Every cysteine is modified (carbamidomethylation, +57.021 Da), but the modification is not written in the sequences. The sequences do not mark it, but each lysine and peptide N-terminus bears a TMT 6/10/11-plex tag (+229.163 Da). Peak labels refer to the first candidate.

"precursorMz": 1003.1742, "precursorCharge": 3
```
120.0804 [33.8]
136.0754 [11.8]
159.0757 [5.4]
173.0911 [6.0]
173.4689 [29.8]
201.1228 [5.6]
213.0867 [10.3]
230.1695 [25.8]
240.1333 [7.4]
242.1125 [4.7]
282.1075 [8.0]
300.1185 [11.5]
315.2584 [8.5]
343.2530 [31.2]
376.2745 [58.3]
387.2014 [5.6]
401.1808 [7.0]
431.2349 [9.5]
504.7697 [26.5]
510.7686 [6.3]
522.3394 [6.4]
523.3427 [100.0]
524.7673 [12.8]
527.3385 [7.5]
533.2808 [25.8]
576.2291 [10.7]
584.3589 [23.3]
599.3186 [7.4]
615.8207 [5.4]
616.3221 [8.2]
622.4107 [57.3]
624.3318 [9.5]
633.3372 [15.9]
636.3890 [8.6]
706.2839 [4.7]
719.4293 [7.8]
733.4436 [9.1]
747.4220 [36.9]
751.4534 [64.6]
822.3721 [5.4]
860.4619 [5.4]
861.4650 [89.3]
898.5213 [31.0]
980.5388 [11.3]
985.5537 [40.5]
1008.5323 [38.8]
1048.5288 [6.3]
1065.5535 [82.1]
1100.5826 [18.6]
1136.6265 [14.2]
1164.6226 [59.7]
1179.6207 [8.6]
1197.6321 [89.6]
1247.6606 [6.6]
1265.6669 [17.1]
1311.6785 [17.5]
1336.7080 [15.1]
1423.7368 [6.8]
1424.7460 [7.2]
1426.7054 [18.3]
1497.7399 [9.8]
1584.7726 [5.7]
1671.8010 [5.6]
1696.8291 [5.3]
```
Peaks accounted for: {"F immonium": 120.0804, "Y immonium": 136.0754, "int AS": 159.0757, "int TA": 173.0911, "int VT": 201.1228, "int PD": 213.0867, "cleaved tag": 230.1695, "int PSG": 242.1125, "int PDS-H2O": 282.1075, "int PDS": 300.1185, "a1": 315.2584, "b1": 343.2530, "y1": 376.2745, "y2": 523.3427, "b3": 527.3385, "int PDSFE": 576.2291, "b4": 584.3589, "y8++": 599.3186, "y3": 622.4107, "a5": 719.4293, "y4-H2O": 733.4436, "b5": 747.4220, "y4": 751.4534, "b6": 861.4650, "y5": 898.5213, "a7": 980.5388, "y6": 985.5537, "b7": 1008.5323, "b8-NH3": 1048.5288, "b8": 1065.5535, "y7": 1100.5826, "a9": 1136.6265, "b9": 1164.6226, "y8-H2O": 1179.6207, "y8": 1197.6321, "b10-H2O": 1247.6606, "b10": 1265.6669, "y9": 1311.6785, "b11": 1336.7080, "b12": 1423.7368, "b12 isotope": 1424.7460, "y10": 1426.7054, "y11": 1497.7399, "y12": 1584.7726, "y13": 1671.8010, "b15": 1696.8291}
Possible peptides:
1. LPSGYNFGVTASSADNPDSFEVFK (confidence 99%)
Chemical formula: C131[13C]8H205N29[15N]2O43
Monoisotopic mass: 3006.5017 Da
Precursor error: -0.3 ppm
Intensity explained: 85%
Bonds covered: 22 of 23
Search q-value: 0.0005
Order taken from the database: P2-S3

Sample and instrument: The material is from Thermochaetoides thermophila. Recorded for this sample: strain: CGMCC 3.17990; material: mycelium; medium: CCM medium; time: 3 days growth; temperature: 30, 50 and 55 °C mixed in one TMT set; fraction: 5. Digestion protease: trypsin. Mass spectrometer: Q Exactive Plus. Fragmentation method: HCD.